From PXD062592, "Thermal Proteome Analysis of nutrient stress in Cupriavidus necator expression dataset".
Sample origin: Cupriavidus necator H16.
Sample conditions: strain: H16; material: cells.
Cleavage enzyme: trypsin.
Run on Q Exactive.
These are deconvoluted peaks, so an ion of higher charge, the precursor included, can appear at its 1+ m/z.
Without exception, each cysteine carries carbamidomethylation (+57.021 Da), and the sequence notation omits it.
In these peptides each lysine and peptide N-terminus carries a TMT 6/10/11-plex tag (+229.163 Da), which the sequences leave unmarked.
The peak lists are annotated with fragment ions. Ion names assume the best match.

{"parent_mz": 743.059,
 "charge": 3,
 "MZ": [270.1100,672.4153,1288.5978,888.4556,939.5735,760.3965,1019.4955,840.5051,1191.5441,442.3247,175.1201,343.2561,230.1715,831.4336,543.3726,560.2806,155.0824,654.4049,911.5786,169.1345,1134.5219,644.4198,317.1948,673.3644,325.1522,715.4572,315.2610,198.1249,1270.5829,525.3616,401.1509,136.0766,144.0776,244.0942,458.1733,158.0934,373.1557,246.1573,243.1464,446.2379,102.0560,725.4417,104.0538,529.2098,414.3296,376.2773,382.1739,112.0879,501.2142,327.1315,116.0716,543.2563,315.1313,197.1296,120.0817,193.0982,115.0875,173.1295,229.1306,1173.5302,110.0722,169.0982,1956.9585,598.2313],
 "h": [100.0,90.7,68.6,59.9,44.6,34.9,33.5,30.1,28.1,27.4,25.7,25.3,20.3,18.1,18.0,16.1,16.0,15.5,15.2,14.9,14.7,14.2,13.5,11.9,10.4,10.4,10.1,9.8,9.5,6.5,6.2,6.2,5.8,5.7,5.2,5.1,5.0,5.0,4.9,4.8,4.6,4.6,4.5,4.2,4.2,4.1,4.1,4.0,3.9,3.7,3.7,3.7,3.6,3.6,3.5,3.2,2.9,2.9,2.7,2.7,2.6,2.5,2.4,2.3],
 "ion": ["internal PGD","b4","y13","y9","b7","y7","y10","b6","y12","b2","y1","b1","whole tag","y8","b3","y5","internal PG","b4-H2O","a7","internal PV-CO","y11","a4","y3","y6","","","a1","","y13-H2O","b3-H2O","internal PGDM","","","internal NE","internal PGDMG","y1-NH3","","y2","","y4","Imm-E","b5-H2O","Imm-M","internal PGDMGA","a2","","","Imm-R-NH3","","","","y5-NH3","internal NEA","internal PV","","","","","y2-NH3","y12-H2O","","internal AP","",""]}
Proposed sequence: LVTEAPVPGDMGASINEAAR - secure, 99%
Backbone bonds with an ion: 18 of 19
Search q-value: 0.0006
Taxon: Cupriavidus necator
Order not shown by the fragments: A5-P6